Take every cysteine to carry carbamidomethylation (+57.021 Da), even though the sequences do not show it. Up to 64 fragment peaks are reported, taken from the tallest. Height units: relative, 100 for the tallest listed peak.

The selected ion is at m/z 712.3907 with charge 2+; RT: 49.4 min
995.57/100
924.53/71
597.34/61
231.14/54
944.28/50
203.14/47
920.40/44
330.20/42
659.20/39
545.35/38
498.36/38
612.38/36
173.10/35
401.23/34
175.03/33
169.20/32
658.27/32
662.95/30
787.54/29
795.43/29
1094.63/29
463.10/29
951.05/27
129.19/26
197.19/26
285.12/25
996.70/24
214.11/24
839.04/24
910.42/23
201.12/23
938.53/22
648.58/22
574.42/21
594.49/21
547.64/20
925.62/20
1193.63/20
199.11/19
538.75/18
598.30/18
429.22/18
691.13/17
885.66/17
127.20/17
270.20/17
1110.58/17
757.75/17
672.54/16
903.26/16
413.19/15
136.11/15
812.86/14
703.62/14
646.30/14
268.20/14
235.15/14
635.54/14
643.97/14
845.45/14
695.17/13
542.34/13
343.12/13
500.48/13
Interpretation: VMVVAHELGLAER
Est. probability: 99%
Molecular formula: C62H106N18O18S
Calculated monoisotopic mass: 1422.7653 Da
Mass error: +1.1 ppm
Matched intensity: 41%
Backbone bonds with an ion: 9 of 12
From protein: Putative glutathione S-transferase (TK0001_2255, A0A2N9ANB3)
Stretches of unproven order: G9-E12
Matched peaks: 175.03 (y(1)), 545.35 (y(5)), 658.27 (y(6)), 787.54 (y(7)), 924.53 (y(8)), 995.57 (y(9)), 498.36 (y(9)++), 1094.63 (y(10)), 1193.63 (y(11)), 597.34 (y(11)++), 662.95 (y(12)++), 231.14 (b(2)), 330.20 (b(3)), 429.22 (b(4)), 203.14 (a(2)), 703.62 (precursor-H2O++), 925.62 (y(8) isotope), 996.70 (y(9) isotope)

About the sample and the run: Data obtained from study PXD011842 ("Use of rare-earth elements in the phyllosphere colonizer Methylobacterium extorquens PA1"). The sample was obtained from Methylorubrum extorquens PA1. Sample details: strain: PA1; material: bacterial cells. Cleavage enzyme: trypsin. Tandem mass spectra were obtained on Orbitrap Fusion by means of HCD fragmentation. Fragments were measured at unit resolution, so match them within 0.5 m/z.